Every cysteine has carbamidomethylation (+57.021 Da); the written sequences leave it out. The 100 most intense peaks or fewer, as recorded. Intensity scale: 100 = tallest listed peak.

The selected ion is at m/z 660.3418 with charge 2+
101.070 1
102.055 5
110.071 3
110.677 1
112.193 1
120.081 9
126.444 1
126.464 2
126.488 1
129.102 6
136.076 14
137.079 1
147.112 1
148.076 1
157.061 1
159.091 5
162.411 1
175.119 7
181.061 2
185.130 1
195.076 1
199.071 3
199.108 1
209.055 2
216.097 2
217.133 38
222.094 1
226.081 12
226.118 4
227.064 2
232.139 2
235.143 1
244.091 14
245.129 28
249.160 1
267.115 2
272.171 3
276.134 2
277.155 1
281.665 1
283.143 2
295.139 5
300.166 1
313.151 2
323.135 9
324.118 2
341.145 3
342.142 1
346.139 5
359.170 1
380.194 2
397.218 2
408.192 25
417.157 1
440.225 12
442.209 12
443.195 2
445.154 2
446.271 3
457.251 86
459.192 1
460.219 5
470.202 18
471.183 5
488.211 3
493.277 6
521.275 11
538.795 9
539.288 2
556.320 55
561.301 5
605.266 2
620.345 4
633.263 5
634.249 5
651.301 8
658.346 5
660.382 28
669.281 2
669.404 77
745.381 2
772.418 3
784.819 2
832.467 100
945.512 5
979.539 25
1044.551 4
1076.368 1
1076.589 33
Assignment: ENPFYIVPQGR
Reliability: 0.99
PTMs: none
Chemical formula: C61H90N16O17
Calculated monoisotopic mass: 1318.6670 Da
Protein: Structural maintenance of chromosomes protein (SMACR_01999, A0A8S8ZS30)
Protein positions: 133-143
Organism: Sordaria macrospora
Ions assigned: 175.119 y1; 232.139 y2; 457.251 y4; 556.320 y5; 669.404 y6; 832.467 y7; 979.539 y8; 1076.589 y9; 538.795 y9^2+; 244.091 b2; 341.145 b3; 488.211 b4; 440.225 y4-NH3; 539.288 y5-NH3; 226.081 b2-H2O; 227.064 b2-NH3; 323.135 b3-H2O; 324.118 b3-NH3; 470.202 b4-H2O; 471.183 b4-NH3; 633.263 b5-H2O; 634.249 b5-NH3; 102.055 a1; 216.097 a2; 313.151 a3; 460.219 a4; 217.133 internal PF-CO; 226.118 internal PQ; 245.129 internal PF; 249.160 internal YI-CO; 277.155 internal YI; 359.170 internal NPF; 408.192 internal PFY; 521.275 internal PFYI; 620.345 internal PFYIV; 101.070 immonium Q; 120.081 immonium F; 136.076 immonium Y; 137.079 immonium Y M+1

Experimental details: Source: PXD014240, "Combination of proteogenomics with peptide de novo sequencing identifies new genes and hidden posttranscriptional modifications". The sample was sourced from Sordaria macrospora. Experimental condition: strain: R19027 (wild type); genotype: wild type; genome: PRJNA391581; material: mycelium; time: 7 days; medium: BMM liquid medium; method: trypsin digestion, pH 8. The digest was prepared with trypsin.